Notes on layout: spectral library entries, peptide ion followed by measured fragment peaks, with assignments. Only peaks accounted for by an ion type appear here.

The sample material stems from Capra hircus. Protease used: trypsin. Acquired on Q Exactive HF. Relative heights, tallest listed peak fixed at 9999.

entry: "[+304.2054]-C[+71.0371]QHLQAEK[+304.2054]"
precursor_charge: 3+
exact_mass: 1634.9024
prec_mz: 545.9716
masses: [101.071, 110.071, 223.153, 251.150, 305.208, 372.690, 429.230, 451.317, 479.255, 493.261, 528.779, 579.318, 607.312, 651.399, 716.367, 744.376, 761.430]
heights: [521, 9999, 492, 511, 1063, 3581, 668, 1230, 2441, 601, 625, 737, 4851, 1194, 963, 2016, 471]
label: ["immonium Q", "immonium H", "internal HL-CO", "internal HL", "cleaved tag", "b3^2+", "b4^2+", "y1", "b1", "b5^2+", "b6^2+", "a2", "b2", "y3", "a3", "b3", "y4-H2O"]
Confidence in the match: 0.90